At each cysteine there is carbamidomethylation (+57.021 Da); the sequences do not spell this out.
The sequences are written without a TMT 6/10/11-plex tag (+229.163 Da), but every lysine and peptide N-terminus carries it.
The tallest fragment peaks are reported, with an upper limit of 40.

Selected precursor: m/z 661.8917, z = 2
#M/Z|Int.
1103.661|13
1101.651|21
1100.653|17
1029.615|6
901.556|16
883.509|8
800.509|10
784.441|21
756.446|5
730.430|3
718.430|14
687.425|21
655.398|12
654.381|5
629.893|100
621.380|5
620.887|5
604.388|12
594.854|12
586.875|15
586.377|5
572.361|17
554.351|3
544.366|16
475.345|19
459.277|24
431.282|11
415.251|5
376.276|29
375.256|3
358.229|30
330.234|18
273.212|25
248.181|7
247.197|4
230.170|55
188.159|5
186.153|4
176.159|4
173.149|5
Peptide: QTLM[+15.9949]EVK
Match confidence: 99%
Elemental formula: C52[13C]8H105N11[15N]2O17S
Precursor error: +0.6 ppm
Explained intensity: 70%
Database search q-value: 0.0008
Species: Rattus norvegicus
Observed mass: 1321.769 Da
Order taken from the database: none
Matched peaks:
* 230.170 = tag ion
* 330.234 = a1
* 358.229 = b1
* 376.276 = y1
* 431.282 = a2
* 459.277 = b2
* 475.345 = y2
* 544.366 = a3
* 554.351 = b3-H2O
* 572.361 = b3
* 586.377 = y3-H2O
* 604.388 = y3
* 629.893 = p-CH4SO 2+
* 655.398 = b4-CH4SO
* 687.425 = y4-CH4SO
* 784.441 = b5-CH4SO
* 800.509 = y5-CH4SO
* 883.509 = b6-CH4SO
* 901.556 = y6-CH4SO

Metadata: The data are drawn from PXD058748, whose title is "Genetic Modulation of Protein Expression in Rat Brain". The sample was obtained from Rattus norvegicus. Experimental condition: material: whole brain. Digested with trypsin. The measurements used Orbitrap Fusion as the mass spectrometer and HCD for fragmentation.